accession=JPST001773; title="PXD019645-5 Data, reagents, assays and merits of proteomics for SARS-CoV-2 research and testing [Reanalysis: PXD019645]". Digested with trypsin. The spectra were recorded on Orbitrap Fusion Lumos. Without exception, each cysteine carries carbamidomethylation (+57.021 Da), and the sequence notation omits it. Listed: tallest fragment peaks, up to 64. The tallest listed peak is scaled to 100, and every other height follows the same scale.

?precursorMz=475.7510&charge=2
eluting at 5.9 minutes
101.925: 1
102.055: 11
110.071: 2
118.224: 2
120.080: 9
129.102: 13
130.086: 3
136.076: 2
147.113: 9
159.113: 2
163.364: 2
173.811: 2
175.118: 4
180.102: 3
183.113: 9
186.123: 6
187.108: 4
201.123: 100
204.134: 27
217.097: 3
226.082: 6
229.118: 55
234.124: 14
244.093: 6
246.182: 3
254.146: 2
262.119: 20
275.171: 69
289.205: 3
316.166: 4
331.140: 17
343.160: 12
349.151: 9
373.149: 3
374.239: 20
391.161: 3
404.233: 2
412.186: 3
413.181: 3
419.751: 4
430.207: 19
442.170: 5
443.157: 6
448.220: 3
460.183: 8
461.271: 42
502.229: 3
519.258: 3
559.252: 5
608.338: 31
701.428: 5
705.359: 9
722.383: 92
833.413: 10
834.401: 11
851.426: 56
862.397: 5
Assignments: y1 +K 147.113; y2 +G 204.134; y3 +A 275.171; y4 +V 374.239; y5 +S 461.271; y6 +F 608.338; y7 +N 722.383; y8 +E 851.426; b2 +VE 229.118; b3 +N 343.160; y1-H2O 129.102; y1-NH3 130.086; y2-H2O 186.123; y2-NH3 187.108; y7-NH3 705.359; y8-H2O 833.413; y8-NH3 834.401; b5-H2O 559.252; a2 201.123; int(EN-H2O) 226.082; int(NF-CO) 234.124; int(EN) 244.093; int(NF) 262.119; int(NFS-H2O) 331.140; int(NFS) 349.151; int(ENF-H2O) 373.149; int(ENF) 391.161; int(NFSV) 448.220; imm(E) 102.055; imm(F) 120.080
Best hit: VENFSVAGK (confident)
Elemental formula: C42H67N11O14
Error: +0.6 ppm
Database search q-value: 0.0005
Observed mass: 949.487 Da